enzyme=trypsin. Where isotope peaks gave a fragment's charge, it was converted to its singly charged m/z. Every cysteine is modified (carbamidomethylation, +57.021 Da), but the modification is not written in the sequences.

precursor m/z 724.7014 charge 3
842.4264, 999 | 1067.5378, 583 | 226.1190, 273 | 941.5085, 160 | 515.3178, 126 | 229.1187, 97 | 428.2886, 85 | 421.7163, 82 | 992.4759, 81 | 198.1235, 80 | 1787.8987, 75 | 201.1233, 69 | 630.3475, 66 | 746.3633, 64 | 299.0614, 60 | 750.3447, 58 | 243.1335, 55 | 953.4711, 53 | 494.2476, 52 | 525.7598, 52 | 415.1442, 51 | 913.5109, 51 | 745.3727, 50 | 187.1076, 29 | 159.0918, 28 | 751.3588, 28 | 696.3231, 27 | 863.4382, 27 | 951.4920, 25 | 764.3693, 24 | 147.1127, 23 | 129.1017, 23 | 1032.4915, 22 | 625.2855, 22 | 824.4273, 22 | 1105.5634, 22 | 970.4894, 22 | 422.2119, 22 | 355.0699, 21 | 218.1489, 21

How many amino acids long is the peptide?
It contains 20 residues.

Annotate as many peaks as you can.
129.1017 is y1-H2O, 147.1127 is y1, 198.1235 is PQ-CO internal, 201.1233 is a2, 218.1489 is y2, 226.1190 is PQ internal, 229.1187 is b2, 243.1335 is EL internal, 415.1442 is PDDS internal, 421.7163 is y8(2+), 428.2886 is y4, 515.3178 is y5, 525.7598 is y10-NH3(2+), 625.2855 is PDDSPL internal, 630.3475 is y6, 745.3727 is y7, 750.3447 is b7, 842.4264 is y8, 863.4382 is b8, 970.4894 is y9, 992.4759 is b9, 1067.5378 is y10, 1105.5634 is b10

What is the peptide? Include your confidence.
VELGMGYLELPQPDDSPLAK - 99%

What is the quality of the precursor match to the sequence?
Error in ppm: +0.2 (calculated m/z 724.7013).

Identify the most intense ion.
The annotation at m/z 842.4264 is y8, which stands for the last 8 residues (PDDSPLAK), charge 1+.